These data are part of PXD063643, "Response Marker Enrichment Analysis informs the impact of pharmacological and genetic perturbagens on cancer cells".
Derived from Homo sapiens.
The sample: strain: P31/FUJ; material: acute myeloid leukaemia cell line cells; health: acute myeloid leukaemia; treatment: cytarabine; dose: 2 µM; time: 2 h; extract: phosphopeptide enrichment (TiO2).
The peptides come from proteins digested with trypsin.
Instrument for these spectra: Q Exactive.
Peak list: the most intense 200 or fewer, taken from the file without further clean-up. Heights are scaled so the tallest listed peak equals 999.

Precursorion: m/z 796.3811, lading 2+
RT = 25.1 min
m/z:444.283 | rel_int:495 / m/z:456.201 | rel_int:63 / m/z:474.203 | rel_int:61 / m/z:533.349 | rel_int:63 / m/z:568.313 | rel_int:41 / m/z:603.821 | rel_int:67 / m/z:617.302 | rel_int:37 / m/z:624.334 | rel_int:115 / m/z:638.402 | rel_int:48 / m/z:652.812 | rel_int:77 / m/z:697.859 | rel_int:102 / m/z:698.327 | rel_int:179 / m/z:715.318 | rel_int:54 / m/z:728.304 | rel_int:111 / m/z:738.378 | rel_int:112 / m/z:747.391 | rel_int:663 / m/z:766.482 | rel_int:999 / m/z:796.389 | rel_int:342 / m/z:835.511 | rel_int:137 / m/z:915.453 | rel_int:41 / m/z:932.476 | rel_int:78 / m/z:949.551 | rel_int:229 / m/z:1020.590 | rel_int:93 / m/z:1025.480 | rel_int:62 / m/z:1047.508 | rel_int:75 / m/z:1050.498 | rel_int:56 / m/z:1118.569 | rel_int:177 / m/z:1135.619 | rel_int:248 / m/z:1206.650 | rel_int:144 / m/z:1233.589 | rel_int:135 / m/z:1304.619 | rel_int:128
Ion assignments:
mz,ion
444.283,y4
766.482,y7
1047.508,y9
1118.569,y10
1233.589,y11
617.302,y11(2+)
1304.619,y12
652.812,y12(2+)
474.203,b5
835.511,y8-H3PO4
915.453,y8-H2O
949.551,y9-H3PO4
1020.590,y10-H3PO4
1135.619,y11-H3PO4
568.313,y11-H3PO4(2+)
1206.650,y12-H3PO4
603.821,y12-H3PO4(2+)
697.859,y14-H3PO4(2+)
728.304,b8-H3PO4
1050.498,b11-H3PO4
747.391,p-H3PO4(2+)
533.349,internal PPKPL
Peptide: VGMADANS[Phospho]PPKPLSK, confident, 99%
Modified residues: phosphorylation on S8 | Formula: C65H111N18O24PS | Calculated mass: 1590.7477 Da | Backbone bonds with an ion: 6 of 14 | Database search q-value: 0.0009 | Source protein: DNA (cytosine-5)-methyltransferase 1 (DNMT1, P26358) | Protein positions: 120-134 | Species: Homo sapiens | Precursor neutral mass: 1590.748 Da | Order taken from the database: V1-M3, N7-S8, P9-K11, P12-K15